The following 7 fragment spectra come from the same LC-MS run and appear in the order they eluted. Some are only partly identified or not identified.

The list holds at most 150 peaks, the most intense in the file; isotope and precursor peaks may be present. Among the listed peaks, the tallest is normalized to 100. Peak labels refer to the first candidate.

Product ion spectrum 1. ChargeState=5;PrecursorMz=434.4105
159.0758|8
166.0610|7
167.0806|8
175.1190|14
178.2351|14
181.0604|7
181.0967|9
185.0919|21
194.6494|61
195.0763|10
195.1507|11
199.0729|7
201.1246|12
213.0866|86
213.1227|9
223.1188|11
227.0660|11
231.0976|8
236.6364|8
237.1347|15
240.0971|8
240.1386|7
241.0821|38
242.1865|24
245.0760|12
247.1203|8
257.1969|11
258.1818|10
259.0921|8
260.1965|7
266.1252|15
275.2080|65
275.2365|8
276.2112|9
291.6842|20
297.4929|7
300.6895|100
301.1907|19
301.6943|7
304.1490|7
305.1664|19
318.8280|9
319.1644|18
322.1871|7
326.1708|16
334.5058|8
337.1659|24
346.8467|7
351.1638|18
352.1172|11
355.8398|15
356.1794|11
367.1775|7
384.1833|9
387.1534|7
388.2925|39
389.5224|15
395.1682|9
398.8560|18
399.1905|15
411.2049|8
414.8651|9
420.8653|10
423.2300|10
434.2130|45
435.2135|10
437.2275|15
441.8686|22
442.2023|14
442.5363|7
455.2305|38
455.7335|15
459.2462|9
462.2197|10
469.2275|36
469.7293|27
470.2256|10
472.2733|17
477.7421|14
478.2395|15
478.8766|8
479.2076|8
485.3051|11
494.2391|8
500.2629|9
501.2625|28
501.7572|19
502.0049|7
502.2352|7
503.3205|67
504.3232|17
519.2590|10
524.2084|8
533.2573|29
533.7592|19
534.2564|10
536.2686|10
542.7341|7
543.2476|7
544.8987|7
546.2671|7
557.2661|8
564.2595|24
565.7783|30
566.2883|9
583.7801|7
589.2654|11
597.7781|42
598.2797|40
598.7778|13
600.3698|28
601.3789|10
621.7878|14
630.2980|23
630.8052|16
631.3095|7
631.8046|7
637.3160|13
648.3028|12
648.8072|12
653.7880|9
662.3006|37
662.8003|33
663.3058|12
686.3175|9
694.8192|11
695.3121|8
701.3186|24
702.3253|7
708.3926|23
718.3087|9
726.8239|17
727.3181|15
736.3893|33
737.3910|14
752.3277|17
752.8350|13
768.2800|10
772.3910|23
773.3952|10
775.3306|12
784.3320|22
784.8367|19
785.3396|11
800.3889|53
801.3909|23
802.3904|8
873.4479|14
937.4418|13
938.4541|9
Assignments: y2 275.21; y3 388.29; y3++ 194.65; y4 503.32; y5 600.37; y5++ 300.69; b4 564.26; b5 701.32; b5++ 351.16; b6 800.39; b7 937.44; b7++ 469.23; b8++ 533.26; b8+++ 355.84; b9++ 597.78; b9+++ 398.86; b10++ 662.30; b10+++ 441.87; b11++ 726.82; b12++ 784.33; y2-H2O 257.20; y2-NH3 258.18; y4-H2O 485.31; y5-H2O++ 291.68; y8-H2O++ 478.24; y9-NH3++ 543.25; b4-CH4SO 500.26; b6-CH4SO 736.39; b7-CH4SO 873.45; b9-NH3++ 589.27; b10-NH3++ 653.79; b11-NH3++ 718.31; b12-H2O++ 775.33; a4 536.27; a6 772.39; parent^5 434.21; int(DP-CO) 185.09; int(DP) 213.09; int(ED-H2O) 227.07; int(EE-CO) 231.10; int(HV) 237.13; int(EE-H2O) 241.08; int(IK) 242.19; int(ED) 245.08; int(EE) 259.09; int(HQ) 266.13; int(PDI) 326.17; int(QEE) 387.15; int(HQE) 395.17; int(VHQE) 494.24; int(HQEE) 524.21; y3++ 13C 195.15; y2 13C 276.21; y5++ 13C 301.19; y5++ 13C2 301.69; b9+++ 13C 399.19; b10+++ 13C 442.20; b10+++ 13C2 442.54; b7++ 13C 469.73; b4-CH4SO 13C 501.26; y4 13C 504.32; b8++ 13C 533.76; b8++ 13C2 534.26; b9++ 13C 598.28; b9++ 13C2 598.78; y5 13C 601.38; b10++ 13C 662.80; b10++ 13C2 663.31; b5 13C 702.33; b6-CH4SO 13C 737.39; a6 13C 773.40; b12++ 13C 784.84; b12++ 13C2 785.34; b6 13C 801.39; b6 13C2 802.39
Top hit: M[Oxidation]RPYHVHQEEEDPDIKK via the M+1 peak
Match confidence: 0.98
Next best: none found
Chemical formula: C93H143N27O31S; Share of listed intensity explained: 66%; Precursor neutral mass: 2167.016 Da (M+1 peak); Residues whose order the peaks leave open: M1-Y4

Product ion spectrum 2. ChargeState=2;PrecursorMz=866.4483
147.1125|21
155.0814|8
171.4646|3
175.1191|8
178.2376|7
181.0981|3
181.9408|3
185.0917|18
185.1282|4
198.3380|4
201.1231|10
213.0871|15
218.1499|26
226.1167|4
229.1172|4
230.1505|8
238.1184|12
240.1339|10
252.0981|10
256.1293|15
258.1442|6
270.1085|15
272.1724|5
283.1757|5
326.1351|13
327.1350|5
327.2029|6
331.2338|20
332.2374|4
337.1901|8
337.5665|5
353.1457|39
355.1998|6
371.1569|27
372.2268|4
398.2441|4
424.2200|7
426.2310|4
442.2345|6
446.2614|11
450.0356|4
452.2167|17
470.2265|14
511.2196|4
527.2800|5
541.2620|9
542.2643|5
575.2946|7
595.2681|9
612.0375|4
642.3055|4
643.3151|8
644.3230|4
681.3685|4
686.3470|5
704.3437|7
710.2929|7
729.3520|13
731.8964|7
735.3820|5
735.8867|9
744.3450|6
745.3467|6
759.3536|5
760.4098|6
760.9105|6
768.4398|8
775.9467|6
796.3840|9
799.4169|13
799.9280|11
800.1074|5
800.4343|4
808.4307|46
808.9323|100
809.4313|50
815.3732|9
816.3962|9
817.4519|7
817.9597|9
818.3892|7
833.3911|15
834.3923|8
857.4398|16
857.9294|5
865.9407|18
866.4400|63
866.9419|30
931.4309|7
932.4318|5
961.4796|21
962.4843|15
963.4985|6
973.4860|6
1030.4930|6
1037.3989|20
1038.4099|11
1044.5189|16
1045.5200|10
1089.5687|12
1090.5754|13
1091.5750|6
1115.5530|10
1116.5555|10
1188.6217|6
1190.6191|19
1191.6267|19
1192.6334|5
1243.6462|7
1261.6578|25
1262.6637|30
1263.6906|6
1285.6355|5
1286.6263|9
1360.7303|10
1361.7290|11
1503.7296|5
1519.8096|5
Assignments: y1 147.11; y2 218.15; y3 331.23; y4 446.26; y5 575.29; y6 704.34; y7 833.39; y8 961.48; y9 1089.57; y10 1190.62; y11 1261.66; y12 1360.73; y15++ 808.43; b2 213.09; b3 270.11; b4 371.16; b5 470.23; b6 541.26; b7 642.31; b12 1285.64; b12++ 643.32; y2-NH3 201.12; y6-H2O 686.35; y7-H2O 815.37; y11-H2O 1243.65; y15-H2O++ 799.42; b3-H2O 252.10; b4-H2O 353.15; b5-H2O 452.22; a2 185.09; parent-NH3++ 857.44; parent++ 865.94; int(PG) 155.08; int(LA) 185.13; int(DL) 229.12; int(TK) 230.15; int(PGT-H2O) 238.12; int(KE-H2O) 240.13; int(PGT) 256.13; int(KE) 258.14; int(PGTV) 355.20; int(PGTVA) 426.23; int(PGTVAT) 527.28; y3 13C 332.24; b6 13C 542.26; y15++ 13C 808.93; y15++ 13C2 809.43; y7 13C 834.39; parent++ 13C 866.44; parent++ 13C2 866.94; y8 13C 962.48; y9 13C 1090.58; y9 13C2 1091.58; y10 13C 1191.63; y10 13C2 1192.63; y11 13C 1262.66; y12 13C 1361.73
Top hit: DPGTVATKKEEEDLAK via the M+1 peak
Match confidence: 0.99
Next best: none found
Chemical formula: C73H123N19O29; Share of listed intensity explained: 69%; Precursor neutral mass: 1730.882 Da (M+1 peak); Residues whose order the peaks leave open: none

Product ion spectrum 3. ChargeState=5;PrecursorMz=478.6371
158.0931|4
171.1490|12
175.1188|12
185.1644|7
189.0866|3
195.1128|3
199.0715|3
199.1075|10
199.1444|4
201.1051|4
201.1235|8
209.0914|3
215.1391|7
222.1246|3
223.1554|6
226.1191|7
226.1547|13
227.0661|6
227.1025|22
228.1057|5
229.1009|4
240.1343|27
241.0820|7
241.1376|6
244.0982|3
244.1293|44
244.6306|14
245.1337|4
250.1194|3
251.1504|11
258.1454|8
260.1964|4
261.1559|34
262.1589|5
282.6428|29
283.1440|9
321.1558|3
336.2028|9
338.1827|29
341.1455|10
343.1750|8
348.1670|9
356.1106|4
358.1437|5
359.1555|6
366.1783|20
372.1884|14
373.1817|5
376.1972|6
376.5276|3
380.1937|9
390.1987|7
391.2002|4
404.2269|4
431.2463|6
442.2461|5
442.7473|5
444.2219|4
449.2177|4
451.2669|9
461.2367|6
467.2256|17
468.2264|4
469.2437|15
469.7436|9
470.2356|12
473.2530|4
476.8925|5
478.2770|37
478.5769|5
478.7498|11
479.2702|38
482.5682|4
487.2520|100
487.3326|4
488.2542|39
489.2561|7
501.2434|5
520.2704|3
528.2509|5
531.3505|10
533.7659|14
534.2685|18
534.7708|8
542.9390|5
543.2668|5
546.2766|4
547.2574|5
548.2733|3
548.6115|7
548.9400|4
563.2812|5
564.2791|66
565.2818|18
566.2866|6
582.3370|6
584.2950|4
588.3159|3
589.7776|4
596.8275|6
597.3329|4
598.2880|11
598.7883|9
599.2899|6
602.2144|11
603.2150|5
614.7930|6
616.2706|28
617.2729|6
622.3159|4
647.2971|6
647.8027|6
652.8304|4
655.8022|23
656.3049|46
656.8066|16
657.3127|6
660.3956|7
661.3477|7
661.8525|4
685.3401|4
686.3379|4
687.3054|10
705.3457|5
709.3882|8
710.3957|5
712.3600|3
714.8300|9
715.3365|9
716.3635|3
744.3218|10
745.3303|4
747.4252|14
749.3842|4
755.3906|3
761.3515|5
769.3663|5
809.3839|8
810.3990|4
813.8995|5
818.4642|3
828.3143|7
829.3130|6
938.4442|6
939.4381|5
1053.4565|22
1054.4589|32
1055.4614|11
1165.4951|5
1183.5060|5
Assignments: y1 175.12; y2 338.18; y3 467.23; y4 564.28; y4++ 282.64; b2 199.14; b3 336.20; b7++ 442.25; b13++ 749.38; b14++ 813.90; b14+++ 542.94; y1-NH3 158.09; y2-NH3 321.16; y3-H2O 449.22; y4-NH3 547.26; y6-H2O++ 373.18; b12-NH3++ 705.35; a2 171.15; y4++ 13C 283.14; b7++ 13C 442.75; y3 13C 468.23; y4 13C 565.28; y4 13C2 566.29
Top hit: VVHLYRN[Deamidated]GKDQDAEQAPEYR
Match confidence: 0.80
Next best: something unlisted, 0.20
Precursor neutral mass: 2388.149 Da

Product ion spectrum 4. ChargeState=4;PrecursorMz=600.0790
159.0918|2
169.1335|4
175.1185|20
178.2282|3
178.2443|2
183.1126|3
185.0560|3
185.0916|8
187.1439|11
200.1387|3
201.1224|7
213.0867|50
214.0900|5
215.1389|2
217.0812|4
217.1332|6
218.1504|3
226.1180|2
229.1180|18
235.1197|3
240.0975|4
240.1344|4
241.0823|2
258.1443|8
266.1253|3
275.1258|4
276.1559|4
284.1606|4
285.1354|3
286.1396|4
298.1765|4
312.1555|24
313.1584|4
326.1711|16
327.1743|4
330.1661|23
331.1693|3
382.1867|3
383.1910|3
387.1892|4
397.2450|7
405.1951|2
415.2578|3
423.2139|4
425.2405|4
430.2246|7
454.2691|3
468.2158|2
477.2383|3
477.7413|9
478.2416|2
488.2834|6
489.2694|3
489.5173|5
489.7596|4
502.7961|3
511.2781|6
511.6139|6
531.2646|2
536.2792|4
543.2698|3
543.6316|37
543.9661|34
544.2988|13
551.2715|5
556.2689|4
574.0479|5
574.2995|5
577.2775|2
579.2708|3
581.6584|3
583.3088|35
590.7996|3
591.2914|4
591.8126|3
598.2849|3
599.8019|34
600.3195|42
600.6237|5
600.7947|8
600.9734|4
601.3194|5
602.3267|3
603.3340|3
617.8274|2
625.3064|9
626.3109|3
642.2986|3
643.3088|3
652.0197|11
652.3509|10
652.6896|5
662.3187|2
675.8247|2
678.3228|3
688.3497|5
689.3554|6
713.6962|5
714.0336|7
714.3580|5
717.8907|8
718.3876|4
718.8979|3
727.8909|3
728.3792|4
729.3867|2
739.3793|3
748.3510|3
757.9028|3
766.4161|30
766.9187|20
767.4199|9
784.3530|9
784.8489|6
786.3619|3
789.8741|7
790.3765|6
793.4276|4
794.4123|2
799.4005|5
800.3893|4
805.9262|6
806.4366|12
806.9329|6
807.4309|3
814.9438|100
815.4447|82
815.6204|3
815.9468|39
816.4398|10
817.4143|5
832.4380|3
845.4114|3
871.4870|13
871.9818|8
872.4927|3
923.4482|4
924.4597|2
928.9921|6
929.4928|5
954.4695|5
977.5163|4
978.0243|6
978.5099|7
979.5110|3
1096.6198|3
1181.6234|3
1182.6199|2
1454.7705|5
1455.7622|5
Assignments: y1 175.12; y5 625.31; y10 1181.62; y12++ 717.89; y13++ 766.42; y13+++ 511.28; y14++ 814.94; y14+++ 543.63; y15++ 871.49; y16++ 928.99; y17++ 977.52; y17+++ 652.02; b2 229.12; b3 330.17; y13-NH3++ 757.90; y14-NH3++ 806.44; b3-H2O 312.16; b4-H2O 425.24; a2 201.12; int(PD-CO) 185.09; int(TI-CO) 187.14; int(PD) 213.09; int(TI) 215.14; int(DT) 217.08; int(PH) 235.12; int(IPD) 326.17; int(PD) 13C 214.09; b3-H2O 13C 313.16; int(IPD) 13C 327.17; b3 13C 331.17; y13+++ 13C 511.61; y14+++ 13C 543.97; y14+++ 13C2 544.30; y5 13C 626.31; y17+++ 13C 652.35; y17+++ 13C2 652.69; y12++ 13C 718.39; y13++ 13C 766.92; y13++ 13C2 767.42; y14-NH3++ 13C 806.93; y14-NH3++ 13C2 807.43; y14++ 13C 815.44; y14++ 13C2 815.95; y15++ 13C 871.98; y16++ 13C 929.49; y17++ 13C 978.02; y10 13C 1182.62
Top hit: LDTIPDIPPPRPPKPHPTHDR via the M+1 peak
Match confidence: 0.99
Next best: none found
Chemical formula: C108H170N32O30; Share of listed intensity explained: 58%; Precursor neutral mass: 2396.287 Da (M+1 peak); Residues whose order the peaks leave open: L1-D2, P10-R11, P12-H16, P17-D20

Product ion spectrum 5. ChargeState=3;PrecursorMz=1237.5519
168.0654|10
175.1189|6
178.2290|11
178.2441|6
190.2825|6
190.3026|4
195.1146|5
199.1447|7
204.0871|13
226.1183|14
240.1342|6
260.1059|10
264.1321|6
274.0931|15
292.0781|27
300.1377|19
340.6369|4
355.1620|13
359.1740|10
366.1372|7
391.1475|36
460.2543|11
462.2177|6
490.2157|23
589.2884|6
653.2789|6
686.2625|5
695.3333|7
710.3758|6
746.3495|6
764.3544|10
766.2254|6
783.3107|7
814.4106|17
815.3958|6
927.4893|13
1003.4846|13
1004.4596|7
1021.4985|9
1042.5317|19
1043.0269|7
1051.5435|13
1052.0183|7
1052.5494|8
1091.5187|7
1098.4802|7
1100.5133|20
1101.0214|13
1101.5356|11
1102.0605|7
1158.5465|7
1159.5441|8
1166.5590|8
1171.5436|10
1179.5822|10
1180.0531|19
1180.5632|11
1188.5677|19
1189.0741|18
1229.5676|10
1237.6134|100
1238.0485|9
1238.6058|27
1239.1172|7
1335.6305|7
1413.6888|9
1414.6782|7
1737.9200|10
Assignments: y1 175.12; y4 460.25; y5 589.29; y6++ 359.17; y7 814.41; y8 927.49; y9 1042.53; y10 1171.54; y12 1413.69; y15 1737.92; y17++ 1003.48; y18++ 1052.02; y19++ 1100.51; y19-H3PO4++ 1051.54; y19-H2O++ 1091.52; b2-H2O 240.13; b7-H3PO4 764.35; b10-H3PO4 1021.50; int(PQE) 355.16; y19++ 13C 1101.02
Top hit: EKS[Phospho]PPDQSAVPNT[Phospho]PPST[Phospho]PVKLEEDLPQEPTSR
Match confidence: 0.50
Next best: EKS[Phospho]PPDQSAVPNT[Phospho]PPS[Phospho]TPVKLEEDLPQEPTSR, 0.20; EKSPPDQS[Phospho]AVPNT[Phospho]PPST[Phospho]PVKLEEDLPQEPTSR, 0.10; something unlisted, 0.20
The site of the modification is ambiguous.
Precursor neutral mass: 3709.634 Da

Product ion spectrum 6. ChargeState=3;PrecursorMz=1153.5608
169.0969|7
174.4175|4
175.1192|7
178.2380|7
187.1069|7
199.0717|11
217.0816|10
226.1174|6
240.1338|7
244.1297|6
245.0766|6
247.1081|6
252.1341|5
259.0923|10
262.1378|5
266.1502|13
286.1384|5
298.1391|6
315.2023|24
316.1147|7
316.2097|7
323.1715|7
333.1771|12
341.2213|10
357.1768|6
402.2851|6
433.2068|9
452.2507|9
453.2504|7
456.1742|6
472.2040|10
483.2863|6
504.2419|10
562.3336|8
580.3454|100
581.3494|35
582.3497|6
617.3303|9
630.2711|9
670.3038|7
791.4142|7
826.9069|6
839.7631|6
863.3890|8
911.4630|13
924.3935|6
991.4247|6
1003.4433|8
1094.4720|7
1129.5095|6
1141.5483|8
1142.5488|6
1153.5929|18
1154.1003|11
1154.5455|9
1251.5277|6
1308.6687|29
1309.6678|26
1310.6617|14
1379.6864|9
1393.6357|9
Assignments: y3 315.20; y5 483.29; y6 580.35; y14 1308.67; y15 1379.69; b4 433.21; b5 504.24; b6 617.33; b10-H3PO4 911.46; b10-H2O 991.42; a2 187.11; int(PA) 169.10; int(SE-H2O) 199.07; int(SE) 217.08; int(APA) 240.13; int(PAP) 266.15; int(PST) 286.14; int(APST) 357.18; int(PSTAD) 472.20; y6 13C 581.35; y6 13C2 582.35; y14 13C 1309.67; y14 13C2 1310.66
Top hit: DVFAALGS[Phospho]PAPATGASGQASELAPSTADSAVPPAPAK via the M+1 peak
Match confidence: 0.55
Next best: something unlisted, 0.45
Precursor neutral mass: 3457.661 Da (M+1 peak)

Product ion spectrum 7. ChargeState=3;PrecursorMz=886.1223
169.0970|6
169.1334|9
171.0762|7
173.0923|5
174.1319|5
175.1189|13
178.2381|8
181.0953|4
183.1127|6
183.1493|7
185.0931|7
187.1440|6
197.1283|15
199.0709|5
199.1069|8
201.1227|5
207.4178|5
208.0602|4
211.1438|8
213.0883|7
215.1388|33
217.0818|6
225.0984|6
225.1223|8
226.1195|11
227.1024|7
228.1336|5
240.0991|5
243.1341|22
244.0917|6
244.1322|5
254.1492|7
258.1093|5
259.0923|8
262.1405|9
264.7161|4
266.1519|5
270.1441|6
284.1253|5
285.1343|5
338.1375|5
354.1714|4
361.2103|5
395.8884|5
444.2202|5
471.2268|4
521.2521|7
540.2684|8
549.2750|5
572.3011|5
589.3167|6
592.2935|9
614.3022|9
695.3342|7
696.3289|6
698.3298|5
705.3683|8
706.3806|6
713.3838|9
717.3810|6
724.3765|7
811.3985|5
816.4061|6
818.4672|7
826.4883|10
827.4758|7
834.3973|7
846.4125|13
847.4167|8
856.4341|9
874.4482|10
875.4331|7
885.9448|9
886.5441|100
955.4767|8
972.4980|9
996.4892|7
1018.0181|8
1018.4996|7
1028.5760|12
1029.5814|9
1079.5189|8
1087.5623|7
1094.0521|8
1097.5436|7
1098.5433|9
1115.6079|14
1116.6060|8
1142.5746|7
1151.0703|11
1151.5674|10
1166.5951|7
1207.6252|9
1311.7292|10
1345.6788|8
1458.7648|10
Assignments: y2 262.14; y3 361.21; y5 589.32; y6 717.38; y7 846.41; y11 1345.68; y12 1458.76; y18++ 1094.05; y19++ 1151.07; y20++ 1207.63; b2 243.13; y2-H2O 244.13; y5-NH3 572.30; y19-NH3++ 1142.57; b2-H2O 225.12; b6-H2O 696.33; a2 215.14; y7 13C 847.42; y19++ 13C 1151.57
Top hit: ELINN[Deamidated]ELSHFLEEIKEQEVVDK
Match confidence: 0.25
Next best: ELINNELSHFLEEIKEQEVVDK via the M+1 peak, 0.20; ELIN[Deamidated]NELSHFLEEIKEQEVVDK, 0.05; something unlisted, 0.50
Precursor neutral mass: 2655.345 Da

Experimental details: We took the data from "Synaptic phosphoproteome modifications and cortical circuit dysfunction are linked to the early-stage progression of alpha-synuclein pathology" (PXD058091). The sample material stems from Mus musculus. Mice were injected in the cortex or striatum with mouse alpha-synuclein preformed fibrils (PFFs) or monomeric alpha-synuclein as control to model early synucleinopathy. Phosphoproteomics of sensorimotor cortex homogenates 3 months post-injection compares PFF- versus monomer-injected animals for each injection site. The sample: strain: C57; material: sensorimotor cortex homogenate; treatment: alpha-synuclein preformed fibrils; time: 3 months post-injection; extract: phosphopeptide enrichment (PolyMAC). Digestion protease: trypsin. Peptides were fragmented with HCD and the spectra were recorded on Orbitrap Fusion Lumos.